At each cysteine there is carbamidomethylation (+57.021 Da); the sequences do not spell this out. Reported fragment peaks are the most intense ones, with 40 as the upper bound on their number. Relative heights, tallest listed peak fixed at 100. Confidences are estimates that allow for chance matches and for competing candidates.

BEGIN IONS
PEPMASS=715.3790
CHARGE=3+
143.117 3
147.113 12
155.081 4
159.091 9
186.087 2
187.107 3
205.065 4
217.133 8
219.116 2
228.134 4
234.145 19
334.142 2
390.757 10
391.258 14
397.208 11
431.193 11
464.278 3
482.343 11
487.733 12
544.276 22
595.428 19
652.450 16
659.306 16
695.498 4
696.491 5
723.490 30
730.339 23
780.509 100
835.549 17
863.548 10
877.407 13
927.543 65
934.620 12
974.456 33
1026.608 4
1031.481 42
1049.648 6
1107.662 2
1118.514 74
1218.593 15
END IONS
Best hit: RVLLLGAGM(+15.99)VSGPFADFYSK
Estimated confidence: 99%
Next best: n/a
Modifications: oxidation on M9
Matched intensity: 86%
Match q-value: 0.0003
Protein: Saccharopine dehydrogenase (aass-1, U4PFH6)
Location: 510-529
Taxon: Caenorhabditis elegans
Neutral mass: 2143.115 Da
Order not fixed by the main ion series: R1-L4
Annotated peaks:
147.11,y1
155.08,internal-GP
186.09,internal-GAG
187.11,internal-VS
205.07,internal-GM(+15.99)
234.15,y2
334.14,internal-M(+15.99)VS
390.76,b8^2
397.21,y3
431.19,internal-PFAD
464.28,b9^2
482.34,b4
487.73,y8^2
544.28,y4
595.43,b5
652.45,b6
659.31,y5
723.49,b7
730.34,y6
780.51,b8
863.55,b9-64
877.41,y7
927.54,b9
974.46,y8
1026.61,b10
1031.48,y9
1049.65,b11-64
1118.51,y10

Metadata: Sample source (organism): Caenorhabditis elegans. Experimental condition: material: whole worm lysate, RNA bait pulldown; time: gravid adult; medium: NGM plates with E. coli HB101. Protease: trypsin. Instrument used: Q Exactive. Note that fragments of known charge are reported as if singly charged.